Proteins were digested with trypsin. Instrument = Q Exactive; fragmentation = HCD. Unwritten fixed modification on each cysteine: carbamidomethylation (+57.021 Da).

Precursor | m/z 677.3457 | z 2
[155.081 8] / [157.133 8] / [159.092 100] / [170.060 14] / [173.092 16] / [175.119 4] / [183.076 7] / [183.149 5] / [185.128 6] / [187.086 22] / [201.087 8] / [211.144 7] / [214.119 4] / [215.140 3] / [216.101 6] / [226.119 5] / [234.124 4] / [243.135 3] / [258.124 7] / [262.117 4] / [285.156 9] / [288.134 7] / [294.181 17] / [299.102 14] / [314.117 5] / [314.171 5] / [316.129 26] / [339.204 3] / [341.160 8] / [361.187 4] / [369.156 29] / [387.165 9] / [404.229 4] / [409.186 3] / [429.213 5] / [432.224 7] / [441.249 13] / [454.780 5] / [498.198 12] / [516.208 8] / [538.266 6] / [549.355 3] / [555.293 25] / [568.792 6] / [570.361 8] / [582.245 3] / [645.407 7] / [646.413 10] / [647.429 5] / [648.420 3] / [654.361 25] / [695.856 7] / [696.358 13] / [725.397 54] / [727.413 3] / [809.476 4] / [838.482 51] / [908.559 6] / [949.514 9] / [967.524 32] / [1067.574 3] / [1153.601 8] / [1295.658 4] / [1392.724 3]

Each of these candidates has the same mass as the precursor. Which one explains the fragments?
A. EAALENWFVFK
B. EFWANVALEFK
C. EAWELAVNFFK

C, which is EAWELAVNFFK. Tally of matched b and y ions: 3 for A, 1 for B and 11 for C.

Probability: 0.99
Peak assignments: 294.181 (y2 +FK), 441.249 (y3 +F), 555.293 (y4 +N), 654.361 (y5 +V), 725.397 (y6 +A), 838.482 (y7 +L), 967.524 (y8 +E), 1153.601 (y9 +W), 201.087 (b2 +EA), 387.165 (b3 +W), 516.208 (b4 +E), 538.266 (y4-17), 949.514 (y8-18), 568.792 (y9-17^2), 183.076 (b2-18), 369.156 (b3-18), 498.198 (b4-18), 173.092 (a2), 157.133 (int(LA-28)), 185.128 (int(LA)), 214.119 (int(VN)), 215.140 (int(EL-28)), 234.124 (int(NF-28)), 243.135 (int(EL)), 258.124 (int(AW)), 262.117 (int(NF)), 285.156 (int(AVN)), 288.134 (int(WE-28)), 314.171 (int(ELA)), 316.129 (int(WE)), 361.187 (int(VNF)), 409.186 (int(NFF)), 429.213 (int(WEL)), 432.224 (int(AVNF)), 159.092 (immonium W)